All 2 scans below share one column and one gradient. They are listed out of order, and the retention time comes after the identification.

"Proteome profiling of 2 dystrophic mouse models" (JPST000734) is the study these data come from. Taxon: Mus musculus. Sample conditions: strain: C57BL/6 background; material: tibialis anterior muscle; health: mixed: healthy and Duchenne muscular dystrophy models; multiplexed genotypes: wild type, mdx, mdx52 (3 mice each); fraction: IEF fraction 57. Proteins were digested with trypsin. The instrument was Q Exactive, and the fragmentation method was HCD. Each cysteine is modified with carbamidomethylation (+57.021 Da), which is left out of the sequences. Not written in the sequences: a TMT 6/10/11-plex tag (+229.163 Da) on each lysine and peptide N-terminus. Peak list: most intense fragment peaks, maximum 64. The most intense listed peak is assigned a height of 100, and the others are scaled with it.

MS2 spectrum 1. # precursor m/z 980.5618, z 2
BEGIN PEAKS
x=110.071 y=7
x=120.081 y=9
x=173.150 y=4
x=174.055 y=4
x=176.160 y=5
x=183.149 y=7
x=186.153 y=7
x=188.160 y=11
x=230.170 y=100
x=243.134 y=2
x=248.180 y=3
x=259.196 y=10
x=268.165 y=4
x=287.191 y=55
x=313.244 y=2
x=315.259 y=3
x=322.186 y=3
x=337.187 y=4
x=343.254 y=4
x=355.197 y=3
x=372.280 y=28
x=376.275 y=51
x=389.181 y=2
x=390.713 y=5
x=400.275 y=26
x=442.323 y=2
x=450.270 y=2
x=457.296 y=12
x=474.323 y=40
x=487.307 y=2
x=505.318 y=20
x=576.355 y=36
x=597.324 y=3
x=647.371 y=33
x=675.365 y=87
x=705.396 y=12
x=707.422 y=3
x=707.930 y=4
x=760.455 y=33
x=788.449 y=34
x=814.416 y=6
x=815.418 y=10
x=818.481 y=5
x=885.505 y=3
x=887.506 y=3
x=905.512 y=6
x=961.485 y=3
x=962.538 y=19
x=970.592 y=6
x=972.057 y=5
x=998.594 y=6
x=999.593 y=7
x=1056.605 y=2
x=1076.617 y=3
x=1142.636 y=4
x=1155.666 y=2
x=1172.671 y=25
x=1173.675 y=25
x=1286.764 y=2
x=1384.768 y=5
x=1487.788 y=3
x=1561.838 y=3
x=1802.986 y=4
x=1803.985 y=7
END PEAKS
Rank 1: GIGW[Dioxidation]LPLGSLEAEK, 0.90
What each peak is:
230.170  whole tag
675.365  b4
287.191  b1
376.275  y1
576.355  y3
788.449  b5
647.371  a4
760.455  a5
372.280  a2
400.275  b2
1173.675  y9 isotope
1172.671  y9
505.318  y2
962.538  y7
457.296  b3
705.396  y4
259.196  a1
999.593  b7 isotope
905.512  y6
970.592  a7
998.594  b7
818.481  y5
1384.768  b11
1142.636  b9
268.165  internal PLG
885.505  b6
355.197  internal PLGS
887.506  y6-H2O
597.324  internal PLGSLE
243.134  internal LE
389.181  internal IGW[Dioxidation]
487.307  y2-H2O
RT: 57.0 min

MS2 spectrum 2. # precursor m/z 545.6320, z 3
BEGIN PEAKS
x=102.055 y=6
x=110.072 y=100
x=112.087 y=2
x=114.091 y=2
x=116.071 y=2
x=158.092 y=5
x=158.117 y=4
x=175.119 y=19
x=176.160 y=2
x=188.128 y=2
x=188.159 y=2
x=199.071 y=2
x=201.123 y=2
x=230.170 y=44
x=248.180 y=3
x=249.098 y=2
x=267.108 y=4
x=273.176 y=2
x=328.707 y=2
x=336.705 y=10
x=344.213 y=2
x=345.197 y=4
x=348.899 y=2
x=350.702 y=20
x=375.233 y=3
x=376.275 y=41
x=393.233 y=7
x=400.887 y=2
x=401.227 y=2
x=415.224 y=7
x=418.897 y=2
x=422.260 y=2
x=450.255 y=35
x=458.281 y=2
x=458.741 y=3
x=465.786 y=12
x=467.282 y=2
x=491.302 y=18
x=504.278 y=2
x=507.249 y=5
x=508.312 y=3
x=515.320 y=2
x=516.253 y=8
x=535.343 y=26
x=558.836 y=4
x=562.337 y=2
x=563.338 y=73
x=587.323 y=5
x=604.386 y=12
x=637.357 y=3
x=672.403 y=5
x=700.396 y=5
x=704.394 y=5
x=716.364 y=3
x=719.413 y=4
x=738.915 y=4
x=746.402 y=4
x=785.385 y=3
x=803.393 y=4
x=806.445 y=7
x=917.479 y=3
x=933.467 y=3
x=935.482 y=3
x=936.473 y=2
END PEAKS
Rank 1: YGLHESDLDK, 0.99
What each peak is:
110.072  Imm-H
563.338  b3
230.170  whole tag
376.275  y1
450.255  b2
535.343  a3
350.702  b4++
491.302  y2
604.386  y3
516.253  b7++
415.224  b5++
806.445  y5
393.233  b1
102.055  Imm-E
700.396  b4
672.403  a4
507.249  b7-H2O++
267.108  internal HE
719.413  y4
917.479  y6-H2O
935.482  y6
458.741  b6++
422.260  a2
249.098  internal HE-H2O
RT: 32.3 min